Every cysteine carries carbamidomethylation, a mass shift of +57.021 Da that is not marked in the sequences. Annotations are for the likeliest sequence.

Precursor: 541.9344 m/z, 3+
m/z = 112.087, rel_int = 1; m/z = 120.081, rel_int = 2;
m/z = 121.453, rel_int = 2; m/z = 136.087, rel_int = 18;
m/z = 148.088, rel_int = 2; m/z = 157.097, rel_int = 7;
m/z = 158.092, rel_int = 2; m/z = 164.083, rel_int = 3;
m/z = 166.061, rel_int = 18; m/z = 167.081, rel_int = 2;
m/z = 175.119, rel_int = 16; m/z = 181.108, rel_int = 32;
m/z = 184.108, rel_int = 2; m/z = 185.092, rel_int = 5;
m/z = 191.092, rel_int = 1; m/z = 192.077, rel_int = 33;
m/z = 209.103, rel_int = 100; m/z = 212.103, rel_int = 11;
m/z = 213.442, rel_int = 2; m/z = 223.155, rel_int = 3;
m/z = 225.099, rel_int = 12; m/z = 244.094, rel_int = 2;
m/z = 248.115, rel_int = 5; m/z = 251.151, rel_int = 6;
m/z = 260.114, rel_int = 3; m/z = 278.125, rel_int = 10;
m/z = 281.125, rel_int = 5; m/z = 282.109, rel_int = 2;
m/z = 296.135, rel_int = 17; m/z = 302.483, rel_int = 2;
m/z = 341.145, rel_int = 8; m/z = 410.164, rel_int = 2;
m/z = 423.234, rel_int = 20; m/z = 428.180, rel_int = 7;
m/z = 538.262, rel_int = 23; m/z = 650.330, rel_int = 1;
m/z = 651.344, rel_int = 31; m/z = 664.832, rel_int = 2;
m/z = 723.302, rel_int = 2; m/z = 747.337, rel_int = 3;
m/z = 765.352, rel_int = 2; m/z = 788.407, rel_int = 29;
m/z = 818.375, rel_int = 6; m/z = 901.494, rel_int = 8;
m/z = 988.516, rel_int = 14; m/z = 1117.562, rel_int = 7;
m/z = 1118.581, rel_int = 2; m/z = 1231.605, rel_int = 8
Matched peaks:
y1: 175.12
y3: 423.23
y4: 538.26
y5: 651.34
y6: 788.41
y7: 901.49
y8: 988.52
y9: 1117.56
y10: 1231.61
y11^2: 664.83
b2: 209.10
b3: 296.14
b7: 723.30
y1-NH3: 158.09
b2-H2O: 191.09
b3-H2O: 278.13
b8-H2O: 818.38
a2: 181.11
internal-SP-CO: 157.10
internal-SP-H2O: 167.08
internal-PN-CO: 184.11
internal-SP: 185.09
internal-PN: 212.10
internal-LH-CO: 223.16
internal-HS: 225.10
internal-NE: 244.09
internal-LH: 251.15
internal-PNE: 341.15
internal-SPNE: 428.18
imm R-NH3: 112.09
imm F: 120.08
Possible identities:
1. AHSPNESLHLDTFR	0.99
Mods: none; Formula: C70H106N22O23; Precursor mass error: +0.8 ppm; Precursor neutral mass: 1622.781 Da

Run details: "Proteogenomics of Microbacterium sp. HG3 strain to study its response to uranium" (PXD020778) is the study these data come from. The origin of the sample is Microbacterium sp. Recorded for this sample: strain: HG3. Enzyme: trypsin. The peptides were measured on Q Exactive HF.